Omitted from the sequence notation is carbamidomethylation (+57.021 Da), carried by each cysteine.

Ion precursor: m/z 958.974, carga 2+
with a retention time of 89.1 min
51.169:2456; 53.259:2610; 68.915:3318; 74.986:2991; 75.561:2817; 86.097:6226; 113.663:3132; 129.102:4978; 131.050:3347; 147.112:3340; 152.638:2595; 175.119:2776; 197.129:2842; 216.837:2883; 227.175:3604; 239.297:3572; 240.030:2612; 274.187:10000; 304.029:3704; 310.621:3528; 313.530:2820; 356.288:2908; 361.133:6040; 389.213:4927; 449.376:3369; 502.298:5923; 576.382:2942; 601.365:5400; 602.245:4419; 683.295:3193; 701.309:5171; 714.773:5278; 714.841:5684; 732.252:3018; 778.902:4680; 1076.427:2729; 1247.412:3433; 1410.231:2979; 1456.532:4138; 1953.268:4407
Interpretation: ASSDPGSVGSPMSGVVIDVR
Estimated confidence: 0.90
Other possibilities: nothing close
Mods: none | Explained intensity: 37% | Protein match: Pyruvate carboxylase (CNAG_05907, J9VP17) | Location: 1129-1148 | Species: Cryptococcus neoformans | Measured neutral mass: 1915.933 Da | Stretches of unproven order: A1-D4, P5-S7, G9-V15
Assigned peaks:
51.169:2456 [unassigned]; 53.259:2610 [unassigned]; 68.915:3318 [unassigned]; 74.986:2991 [unassigned]; 75.561:2817 [unassigned]; 86.097:6226 [imm L/I]; 113.663:3132 [unassigned]; 129.102:4978 [unassigned]; 131.050:3347 [unassigned]; 147.112:3340 [unassigned]; 152.638:2595 [unassigned]; 175.119:2776 [y(1)]; 197.129:2842 [unassigned]; 216.837:2883 [unassigned]; 227.175:3604 [unassigned]; 239.297:3572 [unassigned]; 240.030:2612 [unassigned]; 274.187:10000 [y(2)]; 304.029:3704 [unassigned]; 310.621:3528 [unassigned]; 313.530:2820 [unassigned]; 356.288:2908 [unassigned]; 361.133:6040 [b(4)]; 389.213:4927 [y(3)]; 449.376:3369 [unassigned]; 502.298:5923 [y(4)]; 576.382:2942 [unassigned]; 601.365:5400 [y(5)]; 602.245:4419 [b(7)]; 683.295:3193 [b(8)-H2O]; 701.309:5171 [b(8)]; 714.773:5278 [unassigned]; 714.841:5684 [unassigned]; 732.252:3018 [unassigned]; 778.902:4680 [y(16)^2+]; 1076.427:2729 [unassigned]; 1247.412:3433 [unassigned]; 1410.231:2979 [unassigned]; 1456.532:4138 [unassigned]; 1953.268:4407 [unassigned]

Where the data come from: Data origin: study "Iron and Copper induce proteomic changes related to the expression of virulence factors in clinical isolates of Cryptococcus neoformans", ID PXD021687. Organism: Cryptococcus neoformans VNI. Conditions of this sample: strain: clinical isolate 2807 (VNI); material: cytoplasmic protein extract of yeast cells; medium: minimal medium. Protein digestion was performed with trypsin. Source instrument: Q Exactive HF.